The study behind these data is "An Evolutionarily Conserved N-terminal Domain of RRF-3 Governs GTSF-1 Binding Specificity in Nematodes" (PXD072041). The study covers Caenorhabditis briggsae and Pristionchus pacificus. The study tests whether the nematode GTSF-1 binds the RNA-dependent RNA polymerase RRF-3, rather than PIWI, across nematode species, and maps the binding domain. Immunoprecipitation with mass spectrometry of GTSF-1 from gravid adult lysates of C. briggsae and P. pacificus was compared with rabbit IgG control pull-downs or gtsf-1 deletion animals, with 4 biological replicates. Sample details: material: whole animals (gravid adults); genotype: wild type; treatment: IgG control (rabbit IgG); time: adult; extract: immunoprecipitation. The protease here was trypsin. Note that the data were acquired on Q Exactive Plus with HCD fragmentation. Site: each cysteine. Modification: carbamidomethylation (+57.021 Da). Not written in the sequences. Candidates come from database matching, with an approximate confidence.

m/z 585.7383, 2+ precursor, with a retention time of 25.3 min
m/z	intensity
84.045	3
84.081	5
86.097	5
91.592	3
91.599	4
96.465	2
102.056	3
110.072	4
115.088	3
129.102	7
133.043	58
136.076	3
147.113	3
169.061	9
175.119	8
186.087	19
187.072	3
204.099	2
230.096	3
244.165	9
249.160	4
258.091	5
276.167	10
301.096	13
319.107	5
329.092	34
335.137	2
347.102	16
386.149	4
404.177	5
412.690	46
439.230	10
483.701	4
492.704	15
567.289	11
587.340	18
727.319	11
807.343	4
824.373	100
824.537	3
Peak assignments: 175.119 y(1)+; 276.167 y(2)+; 439.230 y(3)+; 567.289 y(4)+; 727.319 y(5)+; 824.373 y(6)+; 412.690 y(6)++; 492.704 y(7)++; 187.072 b(2)+; 347.102 b(3)+; 807.343 y(6)-NH3+; 404.177 y(6)-NH3++; 483.701 y(7)-H2O++; 169.061 b(2)-H2O+; 329.092 b(3)-H2O+; 102.056 a(1)+; 319.107 a(3)+; 230.096 int. CP-CO; 258.091 int. CP; 386.149 int. PCQ; 84.045 immonium E-H2O; 133.043 immonium C(cam); 136.076 immonium Y
Likeliest peptide: EGCPCQYTR, 99%
Modified residues: only the fixed ones; Precursor mass error: +2.3 ppm; Backbone bonds with an ion: 7 of 8; Precursor neutral mass: 1169.462 Da